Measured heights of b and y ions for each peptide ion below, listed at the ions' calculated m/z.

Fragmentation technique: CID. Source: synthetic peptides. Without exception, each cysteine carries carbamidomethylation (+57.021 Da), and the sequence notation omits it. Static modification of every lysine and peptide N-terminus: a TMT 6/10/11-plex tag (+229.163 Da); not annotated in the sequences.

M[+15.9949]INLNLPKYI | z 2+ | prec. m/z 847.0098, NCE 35
1316.814  13% "y9"
1203.730  17% "y8"
1089.687  9% "y7"
976.603  21% "y6"
944.544  24% "b6"
862.560  13% "y5"
831.460  9% "b5"
781.462  18% "b9++"
749.476  100% "y4"
717.417  8% "b4"
699.931  21% "b8++"
652.423  3% "y3"
604.333  4% "b3"
602.369  2% "y8++"
490.290  4% "b2"
377.206  7% "b1"

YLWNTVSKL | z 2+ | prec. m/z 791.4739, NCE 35
1189.714  48% "y8"
1093.588  14% "b7"
1076.630  78% "y7"
1006.556  23% "b6"
907.488  24% "b5"
890.551  58% "y6"
806.440  24% "b4"
776.508  30% "y5"
725.927  100% "b8++"
692.397  32% "b3"
675.460  26% "y4"
576.392  49% "y3"
506.318  59% "b2"
489.360  14% "y2"
393.234  57% "b1"

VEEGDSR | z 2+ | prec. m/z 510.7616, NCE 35
846.404  3% "b6"
759.372  100% "b5"
692.285  2% "y6"
644.345  2% "b4"
587.324  5% "b3"
563.242  3% "y5"
458.281  6% "b2"
434.199  5% "y4"
377.178  2% "y3"
329.239  3% "b1"
262.151  66% "y2"
175.119  4% "y1"

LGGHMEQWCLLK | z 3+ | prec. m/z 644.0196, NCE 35
1205.655  1% "y7"
1168.577  4% "b8"
1076.612  4% "y6"
982.498  14% "b7"
948.554  24% "y5"
854.439  17% "b6"
794.402  1% "y11++"
777.892  31% "b11++"
762.474  57% "y4"
725.397  9% "b5"
721.350  63% "b10++"
668.851  2% "y8++"
664.807  77% "b9++"
603.331  16% "y7++"
602.444  52% "y3"
594.356  21% "b4"
584.792  37% "b8++"
538.810  1% "y6++"
491.753  100% "b7++"
489.360  74% "y2"
474.781  3% "y5++"
457.297  5% "b3"
427.723  25% "b6++"
381.741  2% "y4++"
376.276  52% "y1"
363.202  6% "b5++"
297.682  10% "b4++"

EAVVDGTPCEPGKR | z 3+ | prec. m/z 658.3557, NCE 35
1287.609  8% "b10"
1230.646  2% "y9"
1072.577  5% "y7"
901.483  15% "b7"
899.974  10% "b13++"
807.927  16% "y13++"
800.435  4% "b6"
772.409  6% "y12++"
743.414  54% "b5"
722.874  9% "y11++"
686.451  6% "y4"
673.340  4% "y10++"
628.387  14% "b4"
615.827  100% "y9++"
587.316  2% "y8++"
536.792  17% "y7++"
529.318  14% "b3"
430.250  7% "b2"
359.213  7% "b1"
343.729  32% "y4++"

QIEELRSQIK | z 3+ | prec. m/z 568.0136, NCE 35
1326.758  1% "b9"
1213.674  1% "b8"
672.906  6% "y9++"
663.883  9% "b9++"
617.418  3% "y3"
607.341  27% "b8++"
600.355  10% "b3"
543.311  100% "b7++"
489.360  25% "y2"
471.313  8% "b2"
376.276  21% "y1"

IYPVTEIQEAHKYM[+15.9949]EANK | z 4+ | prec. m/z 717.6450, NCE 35
1373.751  2% "b10"
1302.714  2% "b9"
1173.672  1% "b8"
1083.567  1% "y14++"
1045.613  5% "b7"
1000.497  5% "y6"
968.522  2% "y12++"
934.538  3% "b12++"
932.529  14% "b6"
911.980  7% "y11++"
847.950  8% "y10++"
842.442  54% "y17+++"
837.434  4% "y5"
831.435  3% "b17+++"
803.486  4% "b5"
793.420  5% "b16+++"
788.087  4% "y16+++"
783.429  9% "y9++"
769.741  2% "b15+++"
755.909  3% "b11++"
747.911  9% "y8++"
726.727  3% "b14+++"
702.439  100% "b4"
690.398  8% "y4"
689.031  5% "y13+++"
679.381  10% "y7++"
677.715  7% "b13+++"
646.017  6% "y12+++"
623.361  20% "b12+++"
608.322  2% "y11+++"
603.370  3% "b3"
561.356  7% "y3"
506.318  6% "b2"
498.943  5% "y8+++"
490.319  4% "y2"
376.276  5% "y1"
343.254  2% "b1"

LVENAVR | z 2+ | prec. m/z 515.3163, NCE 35
855.514  83% "b6"
756.445  100% "b5"
687.378  64% "y6"
685.408  39% "b4"
588.310  22% "y5"
571.365  59% "b3"
459.267  68% "y4"
442.323  55% "b2"
345.224  12% "y3"
344.193  5% "y6++"
343.254  33% "b1"
294.659  1% "y5++"
274.187  5% "y2"
230.137  40% "y4++"
175.119  34% "y1"